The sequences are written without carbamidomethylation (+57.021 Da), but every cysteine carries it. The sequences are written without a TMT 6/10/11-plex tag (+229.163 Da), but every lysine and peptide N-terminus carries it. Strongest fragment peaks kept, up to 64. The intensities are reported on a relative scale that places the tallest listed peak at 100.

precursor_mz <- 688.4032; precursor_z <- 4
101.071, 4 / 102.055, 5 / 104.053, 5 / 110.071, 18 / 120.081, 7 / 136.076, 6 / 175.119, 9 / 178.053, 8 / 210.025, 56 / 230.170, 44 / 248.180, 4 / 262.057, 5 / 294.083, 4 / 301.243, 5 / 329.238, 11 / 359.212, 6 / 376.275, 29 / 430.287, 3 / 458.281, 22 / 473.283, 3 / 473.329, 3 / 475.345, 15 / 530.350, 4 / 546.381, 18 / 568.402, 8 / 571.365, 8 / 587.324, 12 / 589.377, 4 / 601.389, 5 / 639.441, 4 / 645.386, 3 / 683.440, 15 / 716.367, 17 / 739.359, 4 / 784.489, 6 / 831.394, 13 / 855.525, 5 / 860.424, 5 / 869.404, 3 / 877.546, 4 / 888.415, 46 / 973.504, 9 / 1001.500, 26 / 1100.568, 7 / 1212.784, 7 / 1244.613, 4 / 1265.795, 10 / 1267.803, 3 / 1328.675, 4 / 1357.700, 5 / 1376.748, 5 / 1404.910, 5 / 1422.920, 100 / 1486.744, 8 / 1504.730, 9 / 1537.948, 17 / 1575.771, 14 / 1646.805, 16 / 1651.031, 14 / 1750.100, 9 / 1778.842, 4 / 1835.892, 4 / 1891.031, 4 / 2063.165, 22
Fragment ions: 376.275 y1, 475.345 y2, 546.381 y3, 683.440 y4, 784.489 y5, 855.525 y6, 1212.784 y7, 1422.920 y9, 1537.948 y10, 1651.031 y11, 1750.100 y12, 359.212 b1, 458.281 b2, 587.324 b3, 716.367 b4, 831.394 b5, 888.415 b6, 1001.500 b7, 1100.568 b8, 1328.675 b10, 1404.910 y9-H2O, 430.287 a2, 860.424 a6, 973.504 a7, 530.350 int(KAT), 568.402 int(PLK), 639.441 int(PLKA), 877.546 int(PLKATH), 102.055 immonium E, 110.071 immonium H, 230.170 cleaved tag
Sequence: EVEEN[Deamidated]GIVLDPLKATHAVK
Probability correct: 99%
Calculated monoisotopic mass: 2749.5834 Da; Explained intensity: 65%; Species: Homo sapiens; Residues the ladder does not order: P11-L12

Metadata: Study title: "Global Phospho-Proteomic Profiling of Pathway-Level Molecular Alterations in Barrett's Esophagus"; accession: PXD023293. The origin of the sample is Homo sapiens. The sample: material: esophageal biopsy; multiplexed: Barrett's esophagus, paired adjacent normal and non-Barrett's control biopsies. Digestion of the proteins employed trypsin. Source instrument: Q Exactive HF-X. The software merged each recognised isotope cluster into one peak at charge 1.